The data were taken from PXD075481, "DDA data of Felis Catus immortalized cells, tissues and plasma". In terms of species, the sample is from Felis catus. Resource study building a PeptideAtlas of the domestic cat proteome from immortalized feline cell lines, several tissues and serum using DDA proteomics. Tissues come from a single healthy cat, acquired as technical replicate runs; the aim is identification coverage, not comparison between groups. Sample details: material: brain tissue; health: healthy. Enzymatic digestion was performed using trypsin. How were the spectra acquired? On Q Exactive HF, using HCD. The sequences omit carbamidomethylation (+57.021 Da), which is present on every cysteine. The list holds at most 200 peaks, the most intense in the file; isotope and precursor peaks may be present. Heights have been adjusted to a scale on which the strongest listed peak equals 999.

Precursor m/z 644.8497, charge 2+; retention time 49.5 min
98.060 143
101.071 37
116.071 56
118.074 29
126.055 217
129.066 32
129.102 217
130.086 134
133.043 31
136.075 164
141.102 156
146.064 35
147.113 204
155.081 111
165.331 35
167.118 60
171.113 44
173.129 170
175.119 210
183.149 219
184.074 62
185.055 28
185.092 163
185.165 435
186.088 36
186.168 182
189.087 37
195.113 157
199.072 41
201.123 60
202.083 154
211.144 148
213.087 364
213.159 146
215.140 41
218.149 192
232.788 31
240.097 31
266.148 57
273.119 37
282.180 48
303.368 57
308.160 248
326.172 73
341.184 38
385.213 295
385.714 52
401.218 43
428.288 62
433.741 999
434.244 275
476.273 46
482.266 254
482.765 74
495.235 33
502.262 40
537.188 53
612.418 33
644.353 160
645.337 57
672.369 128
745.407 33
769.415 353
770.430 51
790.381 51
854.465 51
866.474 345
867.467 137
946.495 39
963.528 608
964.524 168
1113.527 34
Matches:
#1 DPLPPPGLTPER	secure
Modified residues: none
Molecular formula: C58H93N15O18
Theoretical neutral mass: 1287.6823 Da
Mass error: +2.0 ppm
Matched intensity: 57%
Protein: Probable proton-coupled zinc antiporter SLC30A3 (SLC30A3, A0ABI7X7E9)
Residues: 58-69
Organism: Felis catus
Neutral mass: 1287.685 Da
Order not fixed by the main ion series: D1-P2, G7-L8, P10-E11
Marked peaks:
155.08	internal PG
167.12	internal PP-CO
171.11	internal GL
175.12	y(1)
183.15	internal PL-CO
185.09	a(2)
195.11	internal PP
211.14	internal PL
213.09	b(2)
215.14	internal LT
308.16	b(3)-H2O
326.17	b(3)
385.21	y(7)²⁺
385.71	y(7)²⁺ M+1
401.22	y(3)
433.74	y(8)²⁺
434.24	y(8)²⁺ M+1
482.27	y(9)²⁺
482.77	y(9)²⁺ M+1
502.26	y(4)
672.37	y(6)
769.42	y(7)
866.47	y(8)
946.50	y(9)-NH3
963.53	y(9)
964.52	y(9) M+1